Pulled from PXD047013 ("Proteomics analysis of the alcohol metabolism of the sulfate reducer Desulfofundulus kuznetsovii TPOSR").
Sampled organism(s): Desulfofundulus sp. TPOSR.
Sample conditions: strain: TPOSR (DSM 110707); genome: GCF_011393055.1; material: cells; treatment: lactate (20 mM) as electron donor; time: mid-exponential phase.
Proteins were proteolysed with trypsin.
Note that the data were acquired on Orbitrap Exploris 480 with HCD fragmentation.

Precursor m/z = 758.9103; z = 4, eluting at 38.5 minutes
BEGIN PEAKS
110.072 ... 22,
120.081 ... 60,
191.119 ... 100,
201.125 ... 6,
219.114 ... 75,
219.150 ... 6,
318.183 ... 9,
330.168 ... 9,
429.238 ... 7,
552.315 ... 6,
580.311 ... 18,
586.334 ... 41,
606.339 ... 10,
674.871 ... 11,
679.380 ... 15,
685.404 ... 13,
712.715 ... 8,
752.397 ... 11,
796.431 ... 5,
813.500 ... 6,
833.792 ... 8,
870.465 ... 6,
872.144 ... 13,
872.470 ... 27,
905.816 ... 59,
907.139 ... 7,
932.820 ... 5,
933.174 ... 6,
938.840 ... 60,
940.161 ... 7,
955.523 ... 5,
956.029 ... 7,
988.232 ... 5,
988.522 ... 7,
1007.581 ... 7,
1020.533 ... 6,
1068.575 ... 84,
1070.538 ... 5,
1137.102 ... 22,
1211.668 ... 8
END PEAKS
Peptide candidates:
#1 AFVTDLIHPEAVFMLHGFGHKVPVQSR - very high
PTMs: none; Theoretical neutral mass: 3031.5855 Da; Source protein: Thiosulfate reductase / polysulfide reductase chain A (SAMN02745219_00144, A0A1M6AHT1); Position in protein: 632-658; Neutral mass: 3031.612 Da
Fragment assignments: 110.072: immonium H, 120.081: immonium F, 191.119: a2, 201.125: internal VT, 219.114: b2, 318.183: b3, 330.168: internal TDL, 429.238: internal VTDL, 586.334: y5, 606.339: y11^2, 674.871: y12^2, 685.404: y6, 712.715: y19^3, 813.500: y7, 833.792: y22^3, 870.465: y15^2, 905.816: y24^3, 938.840: y25^3, 955.523: y17^2, 956.029: y17^2 M+1, 1007.581: y9, 1068.575: y19^2, 1137.102: y20^2, 1211.668: y11